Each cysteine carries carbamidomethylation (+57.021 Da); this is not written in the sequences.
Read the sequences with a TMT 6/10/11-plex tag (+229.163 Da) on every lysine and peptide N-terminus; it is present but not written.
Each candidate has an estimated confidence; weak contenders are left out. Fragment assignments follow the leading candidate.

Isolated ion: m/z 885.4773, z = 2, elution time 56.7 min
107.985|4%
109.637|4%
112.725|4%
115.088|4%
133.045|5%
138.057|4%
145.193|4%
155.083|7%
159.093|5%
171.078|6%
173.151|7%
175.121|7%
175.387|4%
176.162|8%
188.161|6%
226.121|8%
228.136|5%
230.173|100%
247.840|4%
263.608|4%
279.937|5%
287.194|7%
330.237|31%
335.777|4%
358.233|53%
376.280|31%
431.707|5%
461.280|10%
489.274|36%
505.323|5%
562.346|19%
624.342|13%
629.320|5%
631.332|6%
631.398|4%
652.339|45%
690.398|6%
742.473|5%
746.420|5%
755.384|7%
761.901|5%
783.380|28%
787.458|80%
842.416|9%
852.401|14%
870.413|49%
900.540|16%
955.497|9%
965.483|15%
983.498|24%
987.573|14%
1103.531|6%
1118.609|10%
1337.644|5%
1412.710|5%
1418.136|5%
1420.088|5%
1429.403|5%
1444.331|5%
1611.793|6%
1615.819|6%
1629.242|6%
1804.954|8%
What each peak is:
  376.280 y1
  505.323 y2
  562.346 y3
  690.398 y4
  787.458 y5
  900.540 y6
  987.573 y7
  1118.609 y8
  358.233 b1
  489.274 b2
  652.339 b3
  783.380 b4
  870.413 b5
  983.498 b6
  852.401 b5-H2O
  965.483 b6-H2O
  330.237 a1
  461.280 a2
  624.342 a3
  755.384 a4
  842.416 a5
  955.497 a6
  226.121 internal PQ
  230.173 whole tag
Candidates, best first:
1) QMYMSLPQGEK [confident]
Modifications: only the fixed ones | Monoisotopic mass: 1768.9258 Da | Mass error: +8.1 ppm | Backbone bonds with an ion: 10 of 10

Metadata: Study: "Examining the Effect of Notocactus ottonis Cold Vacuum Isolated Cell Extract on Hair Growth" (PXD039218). Sample conditions: organism: Mus musculus; material: skin; treatment: vehicle (propylene glycol, ethanol, water); time: 1 week; fraction: 4. Digestion was done with trypsin. Recorded with HCD fragmentation (instrument: Q Exactive).